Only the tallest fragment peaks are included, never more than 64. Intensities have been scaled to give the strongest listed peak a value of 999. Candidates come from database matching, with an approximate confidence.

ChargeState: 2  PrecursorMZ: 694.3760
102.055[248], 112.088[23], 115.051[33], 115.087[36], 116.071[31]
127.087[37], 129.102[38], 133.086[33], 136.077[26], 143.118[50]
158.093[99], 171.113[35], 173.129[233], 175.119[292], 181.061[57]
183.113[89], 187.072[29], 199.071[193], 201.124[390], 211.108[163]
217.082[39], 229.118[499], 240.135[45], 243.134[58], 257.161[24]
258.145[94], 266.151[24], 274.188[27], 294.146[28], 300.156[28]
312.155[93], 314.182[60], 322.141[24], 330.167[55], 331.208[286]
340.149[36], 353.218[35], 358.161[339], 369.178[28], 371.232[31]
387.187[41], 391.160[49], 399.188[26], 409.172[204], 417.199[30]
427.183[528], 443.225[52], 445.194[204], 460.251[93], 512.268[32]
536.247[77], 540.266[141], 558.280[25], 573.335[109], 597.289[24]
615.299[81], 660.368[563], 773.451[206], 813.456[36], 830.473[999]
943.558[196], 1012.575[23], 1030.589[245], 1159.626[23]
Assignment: [+27.9949]-SLESLGISLEGVR (confidence 0.90)
Modifications: formylation on the N-terminus; Elemental formula: C59H102N16O22; Monoisotopic mass: 1386.7355 Da; Share of listed intensity explained: 84%; Bond coverage: 11 of 12; Protein match: ATP-dependent Clp protease ATP-binding subunit ClpC1 (clpC1, A0R574); Residues whose order the peaks leave open: S1-L2
Identified fragments:
  175.119 y1
  274.188 y2
  331.208 y3
  460.251 y4
  573.335 y5
  660.368 y6
  773.451 y7
  830.473 y8
  943.558 y9
  1030.589 y10
  1159.626 y11
  229.118 b2
  358.161 b3
  445.194 b4
  558.280 b5
  615.299 b6
  158.093 y1-NH3
  257.161 y2-NH3
  314.182 y3-NH3
  443.225 y4-NH3
  1012.575 y10-H2O
  211.108 b2-H2O
  340.149 b3-H2O
  427.183 b4-H2O
  540.266 b5-H2O
  597.289 b6-H2O
  201.124 a2
  330.167 a3
  417.199 a4
  143.118 int. LG-CO
  171.113 int. LG
  187.072 int. EG
  199.071 int. ES-H2O
  217.082 int. ES
  240.135 int. SLG-H2O
  243.134 int. LE
  258.145 int. SLG
  300.156 int. LEG
  371.232 int. SLGI
  387.187 int. ESLG
  102.055 imm E
  112.088 imm R-NH3

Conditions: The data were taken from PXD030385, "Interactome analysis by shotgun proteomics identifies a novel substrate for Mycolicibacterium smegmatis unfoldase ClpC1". The material is from Mycolicibacterium smegmatis MC2 155. Conditions of this sample: strain: MC2155; treatment: anti-FLAG co-immunoprecipitation. The peptides come from proteins digested with trypsin. The measurements were made on Q Exactive.